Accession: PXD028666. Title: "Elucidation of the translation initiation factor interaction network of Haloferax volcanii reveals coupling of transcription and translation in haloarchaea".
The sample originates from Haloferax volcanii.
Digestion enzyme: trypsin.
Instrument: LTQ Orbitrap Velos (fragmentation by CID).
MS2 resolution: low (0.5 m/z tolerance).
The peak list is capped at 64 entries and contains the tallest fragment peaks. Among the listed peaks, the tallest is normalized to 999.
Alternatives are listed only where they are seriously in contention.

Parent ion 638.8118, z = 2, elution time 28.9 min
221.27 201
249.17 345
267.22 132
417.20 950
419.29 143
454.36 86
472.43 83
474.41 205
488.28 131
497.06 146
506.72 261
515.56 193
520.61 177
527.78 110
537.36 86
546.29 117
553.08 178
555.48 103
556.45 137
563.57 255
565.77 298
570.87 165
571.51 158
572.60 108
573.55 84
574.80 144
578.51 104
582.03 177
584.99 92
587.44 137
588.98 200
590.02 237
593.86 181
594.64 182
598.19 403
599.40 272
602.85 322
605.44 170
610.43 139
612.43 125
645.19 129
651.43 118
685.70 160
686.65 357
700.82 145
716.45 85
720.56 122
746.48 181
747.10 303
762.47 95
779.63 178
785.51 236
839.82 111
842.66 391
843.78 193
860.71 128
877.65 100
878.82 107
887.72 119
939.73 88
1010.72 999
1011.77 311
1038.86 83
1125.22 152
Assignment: EHPKVPTAPADD (prob. 99%)
Formula: C55H85N15O20
Theoretical neutral mass: 1275.6095 Da
Precursor error: -0.4 ppm
Backbone bonds with an ion: 6 of 11
Ion assignments:
y2: 249.17
b2: 267.22
y4: 417.20
b4-H2O: 474.41
y5: 488.28
y7: 686.65
y8: 785.51
b8-H2O: 842.66
b8-H2O M+1: 843.78
b8: 860.71
y10: 1010.72
y10 M+1: 1011.77